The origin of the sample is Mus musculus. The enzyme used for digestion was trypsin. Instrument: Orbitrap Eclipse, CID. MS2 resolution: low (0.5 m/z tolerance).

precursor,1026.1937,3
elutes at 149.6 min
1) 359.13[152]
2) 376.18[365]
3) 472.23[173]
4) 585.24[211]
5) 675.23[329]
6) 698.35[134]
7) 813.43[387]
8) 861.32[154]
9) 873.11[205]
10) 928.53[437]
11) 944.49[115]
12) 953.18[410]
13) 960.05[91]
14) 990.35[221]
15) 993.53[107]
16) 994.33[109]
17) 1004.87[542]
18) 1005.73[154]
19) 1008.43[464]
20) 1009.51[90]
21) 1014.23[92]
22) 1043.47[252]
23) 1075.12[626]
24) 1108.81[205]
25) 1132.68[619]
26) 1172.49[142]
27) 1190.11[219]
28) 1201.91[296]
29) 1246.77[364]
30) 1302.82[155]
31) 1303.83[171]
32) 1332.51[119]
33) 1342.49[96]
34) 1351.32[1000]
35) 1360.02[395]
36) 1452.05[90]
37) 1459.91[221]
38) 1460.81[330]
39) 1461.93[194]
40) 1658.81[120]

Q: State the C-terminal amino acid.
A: Lysine, symbol K.

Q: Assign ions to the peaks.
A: {"376.18": "y1", "675.23": "y4", "861.32": "y5", "990.35": "y6", "873.11": "y12++", "953.18": "y13++", "1075.12": "y15++", "1132.68": "y16++", "1190.11": "y17++", "1246.77": "y18++", "1360.02": "y20++", "359.13": "b1", "472.23": "b2", "585.24": "b3", "698.35": "b4", "813.43": "b5", "928.53": "b6", "1043.47": "b7", "1172.49": "b8", "1332.51": "b9", "1108.81": "b16++", "1201.91": "b17++", "1351.32": "b20++", "1008.43": "y14-H2O++", "944.49": "y13-NH3++ or y13-H2O++", "1342.49": "b20-H2O++ or b20-NH3++"}

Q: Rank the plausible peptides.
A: [+229.1629]-EIILDDDEC[+57.0215]PLQIFREWPSDK[+229.1629], confident

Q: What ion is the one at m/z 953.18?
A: What appears at m/z 953.18 is y13++, namely the last 13 residues (CPLQIFREWPSDK), charge 2+.

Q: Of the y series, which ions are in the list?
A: y1, y4, y5, y6, y12, y13, y15, y16, y17, y18 and y20.

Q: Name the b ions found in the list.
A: b1, b2, b3, b4, b5, b6, b7, b8, b9, b16, b17 and b20.

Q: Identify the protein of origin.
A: Afadin (Afdn, Q9QZQ1), residues 316 to 336.